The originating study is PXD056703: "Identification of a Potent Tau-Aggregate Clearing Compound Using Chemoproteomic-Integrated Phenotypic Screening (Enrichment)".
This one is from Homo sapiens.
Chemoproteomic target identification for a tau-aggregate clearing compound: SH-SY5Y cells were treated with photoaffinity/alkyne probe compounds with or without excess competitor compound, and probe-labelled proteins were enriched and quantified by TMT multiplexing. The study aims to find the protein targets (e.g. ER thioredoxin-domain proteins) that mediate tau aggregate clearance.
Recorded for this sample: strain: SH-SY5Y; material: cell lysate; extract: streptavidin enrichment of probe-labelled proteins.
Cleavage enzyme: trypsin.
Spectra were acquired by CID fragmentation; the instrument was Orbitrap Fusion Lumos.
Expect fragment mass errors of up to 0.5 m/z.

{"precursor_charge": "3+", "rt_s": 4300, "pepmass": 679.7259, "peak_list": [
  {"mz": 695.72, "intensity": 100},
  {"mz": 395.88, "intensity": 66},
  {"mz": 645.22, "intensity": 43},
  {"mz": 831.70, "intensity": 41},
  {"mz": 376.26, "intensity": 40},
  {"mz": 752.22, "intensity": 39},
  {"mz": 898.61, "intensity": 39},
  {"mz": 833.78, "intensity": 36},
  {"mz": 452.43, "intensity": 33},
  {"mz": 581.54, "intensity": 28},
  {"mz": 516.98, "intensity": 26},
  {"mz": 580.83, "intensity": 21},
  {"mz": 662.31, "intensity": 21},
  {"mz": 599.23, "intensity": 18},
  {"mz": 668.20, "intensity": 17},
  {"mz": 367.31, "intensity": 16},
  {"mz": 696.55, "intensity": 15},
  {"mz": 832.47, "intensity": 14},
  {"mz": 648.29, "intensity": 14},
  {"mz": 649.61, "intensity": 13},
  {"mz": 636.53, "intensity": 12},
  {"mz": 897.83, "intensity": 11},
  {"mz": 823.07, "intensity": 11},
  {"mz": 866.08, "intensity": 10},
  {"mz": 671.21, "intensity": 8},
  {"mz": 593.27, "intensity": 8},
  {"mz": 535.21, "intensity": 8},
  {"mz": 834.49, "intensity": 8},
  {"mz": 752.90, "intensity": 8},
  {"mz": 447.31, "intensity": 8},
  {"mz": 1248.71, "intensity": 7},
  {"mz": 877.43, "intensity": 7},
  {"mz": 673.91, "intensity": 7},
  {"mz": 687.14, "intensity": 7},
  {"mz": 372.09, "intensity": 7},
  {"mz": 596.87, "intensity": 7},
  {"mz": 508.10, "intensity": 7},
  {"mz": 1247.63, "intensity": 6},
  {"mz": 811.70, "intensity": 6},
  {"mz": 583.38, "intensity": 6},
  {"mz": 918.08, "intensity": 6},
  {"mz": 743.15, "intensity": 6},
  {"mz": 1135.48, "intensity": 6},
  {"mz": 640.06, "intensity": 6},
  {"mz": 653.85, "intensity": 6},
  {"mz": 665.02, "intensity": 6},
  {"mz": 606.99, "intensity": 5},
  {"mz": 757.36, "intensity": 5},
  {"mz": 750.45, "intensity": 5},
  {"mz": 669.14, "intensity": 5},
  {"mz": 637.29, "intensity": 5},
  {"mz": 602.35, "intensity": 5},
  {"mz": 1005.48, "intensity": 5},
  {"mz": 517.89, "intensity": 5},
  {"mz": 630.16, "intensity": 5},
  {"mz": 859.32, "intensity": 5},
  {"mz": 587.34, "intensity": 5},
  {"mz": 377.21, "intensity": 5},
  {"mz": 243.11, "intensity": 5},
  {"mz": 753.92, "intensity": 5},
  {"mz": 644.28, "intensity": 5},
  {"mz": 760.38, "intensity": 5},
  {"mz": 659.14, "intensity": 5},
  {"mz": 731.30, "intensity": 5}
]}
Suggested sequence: LEEYLTQQEIGK(+229.16)K(+229.16)
Probability correct: 0.99
PTMs: a TMT 6/10/11-plex tag on K12 and a TMT 6/10/11-plex tag on K13
Monoisotopic mass: 2036.1560 Da
Matched intensity: 60%
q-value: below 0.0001
Protein: Ankyrin repeat and LEM domain-containing protein 2 (ANKLE2, Q86XL3)
Species: Homo sapiens
Ions assigned: 243.11 -> b2, 367.31 -> y2^2+, 372.09 -> b3, 376.26 -> y1, 377.21 -> y1 13C, 395.88 -> y3^2+, 452.43 -> y4^2+, 516.98 -> y5^2+, 535.21 -> b4, 580.83 -> y6^2+, 599.23 -> y11^3+, 645.22 -> y7^2+, 648.29 -> b5, 673.91 -> parent-H2O^3+, 695.72 -> y8^2+, 752.22 -> y9^2+, 831.70 -> b12^2+, 833.78 -> y10^2+, 877.43 -> b7, 897.83 -> y11^2+, 1005.48 -> b8, 1247.63 -> b10